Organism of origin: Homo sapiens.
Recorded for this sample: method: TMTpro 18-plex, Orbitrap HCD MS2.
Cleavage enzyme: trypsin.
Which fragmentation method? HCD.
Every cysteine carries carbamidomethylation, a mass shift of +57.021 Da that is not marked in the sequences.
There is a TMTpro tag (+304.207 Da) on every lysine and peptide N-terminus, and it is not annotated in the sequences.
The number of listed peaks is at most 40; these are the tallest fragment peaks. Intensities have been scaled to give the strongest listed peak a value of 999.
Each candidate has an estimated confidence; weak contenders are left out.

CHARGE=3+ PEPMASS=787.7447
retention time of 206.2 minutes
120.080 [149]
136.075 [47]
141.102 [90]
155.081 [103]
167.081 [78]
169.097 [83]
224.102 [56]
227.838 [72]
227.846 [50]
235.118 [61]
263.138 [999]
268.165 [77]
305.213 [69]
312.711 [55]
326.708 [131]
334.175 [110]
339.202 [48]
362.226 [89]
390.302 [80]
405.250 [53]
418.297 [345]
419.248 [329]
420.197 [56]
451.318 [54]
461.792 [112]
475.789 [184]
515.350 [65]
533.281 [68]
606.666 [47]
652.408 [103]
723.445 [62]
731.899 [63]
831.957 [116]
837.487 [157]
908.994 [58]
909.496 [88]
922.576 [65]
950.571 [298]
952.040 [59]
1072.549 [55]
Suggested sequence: LPHANIPS(ph)ATSSLSPGLAPF, 25%; alternatively LPHANIPSATS(ph)SLSPGLAPF, 25%; alternatively LPHANIPSATSS(ph)LSPGLAPF, 20%; alternatively LPHANIPSATSSLS(ph)PGLAPF, 20%
From protein: Sal-like protein 4 (SALL4, Q9UJQ4); Location: 294-313; Neutral mass: 2360.212 Da
Fragment ions for the first candidate: {"immonium F": 120.080, "int. AP-CO": 141.102, "int. PG": 155.081, "int. AP": 169.097, "int. PH": 235.118, "y2+": 263.138, "int. PGL": 268.165, "whole tag": 305.213, "b3++": 326.708, "y3+": 334.175, "int. PGLA": 339.202, "b4++": 362.226, "a1+": 390.302, "b1+": 418.297, "b5++": 419.248, "int. PHAN": 420.197, "b6++": 475.789, "b2+": 515.350, "int. PHANI": 533.281, "b3+": 652.408, "b4+": 723.445, "b12-H3PO4++": 731.899, "b14-H3PO4++": 831.957, "b5+": 837.487, "b16-H3PO4++": 908.994, "b16-H3PO4++ iso1": 909.496, "a6+": 922.576, "b6+": 950.571}